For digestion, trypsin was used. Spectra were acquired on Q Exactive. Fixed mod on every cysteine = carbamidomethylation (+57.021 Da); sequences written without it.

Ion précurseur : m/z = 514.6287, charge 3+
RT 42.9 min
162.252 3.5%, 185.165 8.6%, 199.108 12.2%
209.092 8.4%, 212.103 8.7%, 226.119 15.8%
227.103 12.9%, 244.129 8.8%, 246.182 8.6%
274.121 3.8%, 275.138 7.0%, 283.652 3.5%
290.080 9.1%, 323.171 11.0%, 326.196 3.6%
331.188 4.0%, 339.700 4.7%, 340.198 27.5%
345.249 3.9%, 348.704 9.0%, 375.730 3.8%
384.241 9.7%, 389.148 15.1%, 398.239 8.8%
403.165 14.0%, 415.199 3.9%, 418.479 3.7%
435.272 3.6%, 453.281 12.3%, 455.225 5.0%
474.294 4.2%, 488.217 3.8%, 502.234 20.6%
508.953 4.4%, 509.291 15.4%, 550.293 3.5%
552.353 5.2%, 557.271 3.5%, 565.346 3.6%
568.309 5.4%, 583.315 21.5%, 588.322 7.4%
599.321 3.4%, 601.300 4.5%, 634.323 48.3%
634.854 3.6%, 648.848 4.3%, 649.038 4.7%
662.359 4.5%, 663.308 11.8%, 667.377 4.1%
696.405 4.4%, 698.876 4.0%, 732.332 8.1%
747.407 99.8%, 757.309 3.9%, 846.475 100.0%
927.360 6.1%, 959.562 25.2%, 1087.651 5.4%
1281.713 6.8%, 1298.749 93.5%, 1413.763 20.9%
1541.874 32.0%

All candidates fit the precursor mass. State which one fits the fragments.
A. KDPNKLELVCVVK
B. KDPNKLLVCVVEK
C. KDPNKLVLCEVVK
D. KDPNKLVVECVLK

Option: C; peptide: KDPNKLVLCEVVK.

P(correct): 0.99
Peak identities: 846.48 is y7 | 747.41 is y6 | 1298.75 is y11 | 634.32 is y5 | 1541.87 is prec | 340.20 is b6-17^2 | 959.56 is y8 | 583.32 is b5 | 1413.76 is y12 | 502.23 is internal-VLCE | 226.12 is b2-18 | 389.15 is internal-CEV | 403.17 is internal-LCE | 227.10 is b2-17 | 453.28 is internal-PNKL | 323.17 is b3-18 | 290.08 is internal-CE | 348.70 is b6^2 | 244.13 is b2 | 398.24 is b7^2 | 212.10 is internal-PN | 246.18 is y2 | 1281.71 is y11-17 | 1087.65 is y9 | 552.35 is internal-PNKLV | 455.23 is b4 | 339.70 is b6-18^2 | 696.41 is b6 | 508.95 is prec-17^3 | 648.85 is b11^2 | 474.29 is y4 | 698.88 is y12-17^2 | 345.25 is y3 | 488.22 is internal-CEVV | 274.12 is internal-LC | 283.65 is b5-17^2 | 599.32 is b10^2